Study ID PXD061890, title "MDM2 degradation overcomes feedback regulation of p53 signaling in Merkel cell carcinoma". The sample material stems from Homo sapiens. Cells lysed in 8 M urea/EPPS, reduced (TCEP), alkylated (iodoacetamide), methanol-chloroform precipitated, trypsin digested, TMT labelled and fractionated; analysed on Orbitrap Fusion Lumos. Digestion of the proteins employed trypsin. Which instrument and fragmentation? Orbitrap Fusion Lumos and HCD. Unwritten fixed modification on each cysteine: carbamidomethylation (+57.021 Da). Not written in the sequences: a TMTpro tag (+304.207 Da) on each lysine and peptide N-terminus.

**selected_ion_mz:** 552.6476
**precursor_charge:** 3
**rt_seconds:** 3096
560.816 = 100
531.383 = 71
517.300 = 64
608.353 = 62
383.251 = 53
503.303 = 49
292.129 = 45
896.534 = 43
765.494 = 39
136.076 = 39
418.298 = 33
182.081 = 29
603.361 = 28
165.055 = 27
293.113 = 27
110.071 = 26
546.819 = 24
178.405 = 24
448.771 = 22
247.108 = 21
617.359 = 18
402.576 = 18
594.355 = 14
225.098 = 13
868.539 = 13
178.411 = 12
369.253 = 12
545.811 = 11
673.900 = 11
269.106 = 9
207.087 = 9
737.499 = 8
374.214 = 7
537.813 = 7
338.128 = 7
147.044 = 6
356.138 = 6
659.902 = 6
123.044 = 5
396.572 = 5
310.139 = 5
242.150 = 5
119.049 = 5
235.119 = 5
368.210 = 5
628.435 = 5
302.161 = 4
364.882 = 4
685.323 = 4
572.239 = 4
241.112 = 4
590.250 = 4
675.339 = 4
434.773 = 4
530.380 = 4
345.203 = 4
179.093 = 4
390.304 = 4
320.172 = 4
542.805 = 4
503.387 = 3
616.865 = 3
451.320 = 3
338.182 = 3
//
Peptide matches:
1. LIPHMHSIIQY (prob. 99%)
Monoisotopic mass: 1654.9190 Da
Mass error: +1.2 ppm
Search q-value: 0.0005
From protein: Transportin-2 (TNPO2, O14787)
Protein's organism: Homo sapiens
Neutral mass: 1654.921 Da
Specificity: one end was not made by the enzyme
Stretches of unproven order: none
Interpreted peaks:
- 110.071: imm H
- 136.076: imm Y
- 182.081: y1
- 207.087: internal HS-H2O
- 225.098: internal HS
- 235.119: internal PH
- 241.112: internal HM-CO
- 242.150: internal IQ
- 269.106: internal HM
- 292.129: y2-H2O
- 293.113: y2-NH3
- 310.139: y2
- 320.172: internal HSI-H2O
- 338.128: internal MHS-H2O
- 338.182: internal HSI
- 356.138: internal MHS
- 383.251: b4++
- 390.304: a1
- 418.298: b1
- 448.771: b5++
- 503.387: a2
- 517.300: b6++
- 531.383: b2
- 560.816: b7++
- 590.250: internal PHMHS
- 608.353: b8-H2O++
- 617.359: b8++
- 628.435: b3
- 673.900: b9++
- 737.499: a4
- 765.494: b4
- 868.539: a5
- 896.534: b5